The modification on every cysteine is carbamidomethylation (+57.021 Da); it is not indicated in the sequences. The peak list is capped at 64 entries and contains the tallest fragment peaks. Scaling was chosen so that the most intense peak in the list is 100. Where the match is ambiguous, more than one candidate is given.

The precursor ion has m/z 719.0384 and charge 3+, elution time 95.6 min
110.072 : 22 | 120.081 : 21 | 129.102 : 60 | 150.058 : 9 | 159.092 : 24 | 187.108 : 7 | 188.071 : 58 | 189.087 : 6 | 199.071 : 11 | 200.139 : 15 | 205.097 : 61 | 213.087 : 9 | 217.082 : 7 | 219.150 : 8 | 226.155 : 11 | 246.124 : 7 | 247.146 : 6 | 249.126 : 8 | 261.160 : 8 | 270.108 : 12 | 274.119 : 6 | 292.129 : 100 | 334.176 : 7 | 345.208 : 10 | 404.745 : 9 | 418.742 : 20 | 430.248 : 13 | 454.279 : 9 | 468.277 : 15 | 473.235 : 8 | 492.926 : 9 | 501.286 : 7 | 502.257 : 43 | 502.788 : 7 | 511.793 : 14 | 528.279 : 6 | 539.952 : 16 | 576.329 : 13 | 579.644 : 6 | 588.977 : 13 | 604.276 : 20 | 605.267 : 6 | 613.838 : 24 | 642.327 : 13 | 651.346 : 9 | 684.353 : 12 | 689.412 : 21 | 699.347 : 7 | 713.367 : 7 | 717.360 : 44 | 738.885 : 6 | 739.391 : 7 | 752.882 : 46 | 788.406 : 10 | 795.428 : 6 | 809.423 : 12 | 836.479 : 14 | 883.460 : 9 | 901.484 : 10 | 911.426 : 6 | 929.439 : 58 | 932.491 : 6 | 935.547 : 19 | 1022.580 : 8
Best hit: DTAKGMLPDPKNVHIFVSW
Match confidence: near certain
PTMs: none | Molecular formula: C99H151N25O27S | Bonds covered: 10 of 18 | Protein: ADP/ATP translocase 1 (SLC25A4, P12235) | Residues whose order the peaks leave open: D1-T2, A3-G5, P8-D9, P10-V13, F16-V17
Peak labels: [(205.097, "y1+"), (292.129, "y2+"), (651.346, "y5+"), (788.406, "y6+"), (613.838, "y10++"), (217.082, "b2+"), (473.235, "b5+"), (604.276, "b6+"), (717.360, "b7+"), (929.439, "b9+"), (684.353, "b13++"), (752.882, "b14++"), (809.423, "b15++"), (932.491, "b17++"), (274.119, "y2-H2O+"), (199.071, "b2-H2O+"), (270.108, "b3-H2O+"), (699.347, "b7-H2O+"), (911.426, "b9-H2O+"), (189.087, "a2+"), (713.367, "precursor-NH3+++"), (187.108, "internal VS"), (200.139, "internal AK"), (213.087, "internal PD"), (219.150, "internal FV-CO"), (226.155, "internal PK"), (247.146, "internal FV"), (261.160, "internal IF"), (334.176, "internal FVS"), (430.248, "internal KGML"), (576.329, "internal PKNVH"), (689.412, "internal PKNVHI"), (110.072, "imm H"), (120.081, "imm F"), (159.092, "imm W")]

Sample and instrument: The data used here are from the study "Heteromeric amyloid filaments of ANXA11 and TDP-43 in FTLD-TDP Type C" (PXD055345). Organism of origin: Homo sapiens. Conditions of this sample: material: prefrontal cortex, sarkosyl-insoluble filament extract; clinical group: FTLD-TDP type C; extract: sarkosyl-insoluble, chymotrypsin digest; fraction: 3. Proteins were subjected to digestion with chymotrypsin. How were the spectra acquired? On Q Exactive Plus, using HCD.